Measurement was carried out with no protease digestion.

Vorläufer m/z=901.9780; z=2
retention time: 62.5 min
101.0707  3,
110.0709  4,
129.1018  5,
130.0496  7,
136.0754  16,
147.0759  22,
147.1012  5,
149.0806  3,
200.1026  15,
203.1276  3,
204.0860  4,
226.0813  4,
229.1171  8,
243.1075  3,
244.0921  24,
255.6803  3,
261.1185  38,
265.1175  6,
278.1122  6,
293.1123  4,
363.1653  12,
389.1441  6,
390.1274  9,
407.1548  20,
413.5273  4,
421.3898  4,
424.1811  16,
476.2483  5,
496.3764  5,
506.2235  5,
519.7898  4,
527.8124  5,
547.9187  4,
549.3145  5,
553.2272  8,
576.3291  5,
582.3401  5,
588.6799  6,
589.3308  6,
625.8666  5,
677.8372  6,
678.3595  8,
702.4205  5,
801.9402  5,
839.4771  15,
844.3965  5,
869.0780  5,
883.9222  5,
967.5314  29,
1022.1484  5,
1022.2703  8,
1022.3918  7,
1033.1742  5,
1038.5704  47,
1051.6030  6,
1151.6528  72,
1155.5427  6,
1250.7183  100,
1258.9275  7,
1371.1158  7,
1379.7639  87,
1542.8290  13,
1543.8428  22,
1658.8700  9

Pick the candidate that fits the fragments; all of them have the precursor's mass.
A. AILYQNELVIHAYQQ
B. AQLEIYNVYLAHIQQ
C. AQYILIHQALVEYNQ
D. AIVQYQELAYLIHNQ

C, i.e. AQYILIHQALVEYNQ. b and y ions with a match: 2 for A, 2 for B, 19 for C and 3 for D.

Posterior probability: 0.99
Ion assignments:
- 101.0707: Q immonium
- 110.0709: H immonium
- 130.0496: y1-NH3
- 136.0754: Y immonium
- 147.0759: y1
- 200.1026: b2
- 229.1171: VE internal
- 243.1075: y2-H2O
- 244.0921: y2-NH3
- 261.1185: y2
- 265.1175: EY-CO internal
- 278.1122: YN internal
- 293.1123: EY internal
- 363.1653: b3
- 407.1548: y3-NH3
- 424.1811: y3
- 476.2483: b4
- 506.2235: VEYN internal
- 519.7898: b9++
- 553.2272: y4
- 576.3291: b10++
- 589.3308: b5
- 625.8666: b11++
- 702.4205: b6
- 839.4771: b7
- 967.5314: b8
- 1038.5704: b9
- 1151.6528: b10
- 1250.7183: b11
- 1379.7639: b12
- 1542.8290: b13
- 1543.8428: b13 isotope